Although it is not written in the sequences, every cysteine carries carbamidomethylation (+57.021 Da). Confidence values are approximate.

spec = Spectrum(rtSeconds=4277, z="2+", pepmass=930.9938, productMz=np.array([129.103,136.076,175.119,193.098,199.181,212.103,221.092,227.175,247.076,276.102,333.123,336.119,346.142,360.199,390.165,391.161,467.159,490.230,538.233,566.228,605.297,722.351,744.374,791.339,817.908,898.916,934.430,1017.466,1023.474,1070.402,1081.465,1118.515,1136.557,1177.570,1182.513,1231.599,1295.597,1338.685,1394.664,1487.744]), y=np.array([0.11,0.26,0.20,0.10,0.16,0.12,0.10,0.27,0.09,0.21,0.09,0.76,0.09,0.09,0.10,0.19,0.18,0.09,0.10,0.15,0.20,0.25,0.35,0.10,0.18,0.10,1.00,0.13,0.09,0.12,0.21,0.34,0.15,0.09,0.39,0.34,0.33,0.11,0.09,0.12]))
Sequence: LLFPNVDTDKLPEMTK [fairly high]
Modified residues: none; Molecular formula: C84H137N19O26S; Precursor error: +1.5 ppm; Share of listed intensity explained: 19%; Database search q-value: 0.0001; Taxon: Ectocarpus siliculosus; Observed mass: 1859.973 Da; Order not fixed by the main ion series: P4-V6, D7-L11, P12-K16
Labelled peaks: 605.297 (y5), 1177.570 (y10), 1487.744 (y13), 744.374 (y13^2), 817.908 (y14^2), 227.175 (b2), 129.103 (y1-H2O), 490.230 (y4-H2O), 199.181 (a2)

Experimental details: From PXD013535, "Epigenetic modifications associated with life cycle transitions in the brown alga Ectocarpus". Source species: Ectocarpus siliculosus. Sample conditions: strain: Ec32; material: histones from isolated nuclei; extract: acid-extracted histones, SDS-PAGE gel band, protease digest. Digestion protease: trypsin. The fragmentation method was HCD, and the measurements were made on Q Exactive HF-X.